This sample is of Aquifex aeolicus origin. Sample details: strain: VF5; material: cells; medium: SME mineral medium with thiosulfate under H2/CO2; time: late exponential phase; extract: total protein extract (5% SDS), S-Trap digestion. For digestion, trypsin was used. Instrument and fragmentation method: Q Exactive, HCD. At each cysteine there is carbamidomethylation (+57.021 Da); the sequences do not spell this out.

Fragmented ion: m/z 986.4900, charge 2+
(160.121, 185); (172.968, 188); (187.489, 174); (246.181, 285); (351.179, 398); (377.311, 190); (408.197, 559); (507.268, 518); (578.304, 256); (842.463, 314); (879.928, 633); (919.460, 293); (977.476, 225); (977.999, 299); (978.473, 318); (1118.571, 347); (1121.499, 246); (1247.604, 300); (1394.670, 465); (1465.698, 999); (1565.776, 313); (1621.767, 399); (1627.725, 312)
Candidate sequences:
1) VNHGVAFESLVDDEDVVK [0.99]
PTMs: none; Calculated monoisotopic mass: 1970.9585 Da; Error: +3.5 ppm; Share of listed intensity explained: 69%; Bonds covered: 9 of 17; Protein match: Cell division protein FtsA (ftsA, O66808); Residues: 260-277; Protein's organism: Aquifex aeolicus; Observed mass: 1970.965 Da
Explained peaks: [(246.181, "y2"), (1118.571, "y10"), (1247.604, "y11"), (1394.670, "y12"), (1465.698, "y13"), (1621.767, "y15"), (879.928, "y16^2"), (351.179, "b3"), (408.197, "b4"), (507.268, "b5"), (578.304, "b6"), (1627.725, "b15"), (977.476, "prec-H2O^2")]